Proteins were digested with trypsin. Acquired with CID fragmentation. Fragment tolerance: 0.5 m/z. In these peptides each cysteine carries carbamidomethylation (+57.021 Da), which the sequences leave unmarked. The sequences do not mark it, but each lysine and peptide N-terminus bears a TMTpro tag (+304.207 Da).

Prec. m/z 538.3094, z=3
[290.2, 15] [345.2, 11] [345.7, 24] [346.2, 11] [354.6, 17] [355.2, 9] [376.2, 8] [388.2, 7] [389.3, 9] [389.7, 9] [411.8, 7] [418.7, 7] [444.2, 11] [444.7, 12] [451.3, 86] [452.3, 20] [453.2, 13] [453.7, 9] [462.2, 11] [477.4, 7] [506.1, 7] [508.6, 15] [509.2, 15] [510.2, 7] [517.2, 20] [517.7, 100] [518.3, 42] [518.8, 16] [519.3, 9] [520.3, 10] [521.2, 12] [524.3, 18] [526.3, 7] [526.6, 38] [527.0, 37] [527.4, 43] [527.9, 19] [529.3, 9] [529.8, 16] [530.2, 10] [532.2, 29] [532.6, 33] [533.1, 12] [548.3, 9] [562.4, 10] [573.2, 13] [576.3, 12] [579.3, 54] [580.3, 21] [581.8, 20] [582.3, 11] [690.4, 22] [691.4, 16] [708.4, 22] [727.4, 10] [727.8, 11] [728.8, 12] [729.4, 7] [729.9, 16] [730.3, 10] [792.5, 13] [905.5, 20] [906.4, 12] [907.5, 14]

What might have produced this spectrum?
ATVNSQEQK [very strong, 99%]

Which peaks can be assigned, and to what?
451.3 → y1
579.3 → y2
708.4 → y3
418.7 → y4²⁺
462.2 → y5²⁺
376.2 → b1
477.4 → b2
576.3 → b3
690.4 → b4
345.7 → b4²⁺
389.3 → b5²⁺
905.5 → b6
517.7 → b7²⁺
581.8 → b8²⁺
548.3 → a3
532.6 → parent-H2O³⁺
452.3 → y1 13C
580.3 → y2 13C
906.4 → b6 13C

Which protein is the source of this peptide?
Dual specificity mitogen-activated protein kinase kinase 6 (MAP2K6, P52564), residues 86 to 94 (not unique: other genes encoding it, 1).

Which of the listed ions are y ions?
y1, y2, y3, y4 and y5.

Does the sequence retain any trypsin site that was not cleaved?
No, none.